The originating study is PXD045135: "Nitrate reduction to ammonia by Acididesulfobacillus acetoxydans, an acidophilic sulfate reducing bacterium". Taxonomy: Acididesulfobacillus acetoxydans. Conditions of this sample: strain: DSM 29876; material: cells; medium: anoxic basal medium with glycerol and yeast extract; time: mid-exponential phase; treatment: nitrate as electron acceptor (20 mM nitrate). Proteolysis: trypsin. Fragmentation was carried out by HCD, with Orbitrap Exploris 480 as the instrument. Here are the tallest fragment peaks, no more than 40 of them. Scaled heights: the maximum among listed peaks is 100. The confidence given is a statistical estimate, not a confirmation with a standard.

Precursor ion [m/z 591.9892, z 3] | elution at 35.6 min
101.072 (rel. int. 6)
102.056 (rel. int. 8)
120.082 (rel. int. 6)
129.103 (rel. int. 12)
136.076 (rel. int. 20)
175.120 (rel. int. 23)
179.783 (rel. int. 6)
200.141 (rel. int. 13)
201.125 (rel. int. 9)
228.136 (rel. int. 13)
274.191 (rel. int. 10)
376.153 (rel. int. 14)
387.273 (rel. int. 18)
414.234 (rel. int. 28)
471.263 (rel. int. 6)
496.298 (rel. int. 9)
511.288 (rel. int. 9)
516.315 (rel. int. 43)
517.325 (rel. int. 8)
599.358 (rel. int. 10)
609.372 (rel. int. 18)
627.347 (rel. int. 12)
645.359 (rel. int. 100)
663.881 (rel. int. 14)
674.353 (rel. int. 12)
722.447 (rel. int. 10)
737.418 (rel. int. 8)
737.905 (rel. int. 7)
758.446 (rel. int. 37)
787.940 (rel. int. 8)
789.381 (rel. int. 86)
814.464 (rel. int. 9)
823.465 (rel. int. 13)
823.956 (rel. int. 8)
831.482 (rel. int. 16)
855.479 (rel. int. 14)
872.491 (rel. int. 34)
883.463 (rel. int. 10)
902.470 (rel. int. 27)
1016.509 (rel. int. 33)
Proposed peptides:
- KGLDPYDINIEELVR	near certain
Chemical formula: C79H128N20O26 | Cleavages seen: 11 of 14 | Species: Acididesulfobacillus acetoxydans
Marked peaks:
101.072 (rel. int. 6) <none>
102.056 (rel. int. 8) <imm E>
120.082 (rel. int. 6) <none>
129.103 (rel. int. 12) <none>
136.076 (rel. int. 20) <imm Y>
175.120 (rel. int. 23) <y1>
179.783 (rel. int. 6) <none>
200.141 (rel. int. 13) <IN-CO internal>
201.125 (rel. int. 9) <none>
228.136 (rel. int. 13) <IN internal>
274.191 (rel. int. 10) <y2>
376.153 (rel. int. 14) <DPY internal>
387.273 (rel. int. 18) <y3>
414.234 (rel. int. 28) <b4>
471.263 (rel. int. 6) <none>
496.298 (rel. int. 9) <none>
511.288 (rel. int. 9) <b5>
516.315 (rel. int. 43) <y4>
517.325 (rel. int. 8) <none>
599.358 (rel. int. 10) <none>
609.372 (rel. int. 18) <none>
627.347 (rel. int. 12) <y5-H2O>
645.359 (rel. int. 100) <y5>
663.881 (rel. int. 14) <none>
674.353 (rel. int. 12) <b6>
722.447 (rel. int. 10) <none>
737.418 (rel. int. 8) <none>
737.905 (rel. int. 7) <none>
758.446 (rel. int. 37) <y6>
787.940 (rel. int. 8) <none>
789.381 (rel. int. 86) <b7>
814.464 (rel. int. 9) <none>
823.465 (rel. int. 13) <none>
823.956 (rel. int. 8) <none>
831.482 (rel. int. 16) <none>
855.479 (rel. int. 14) <none>
872.491 (rel. int. 34) <y7>
883.463 (rel. int. 10) <none>
902.470 (rel. int. 27) <b8>
1016.509 (rel. int. 33) <b9>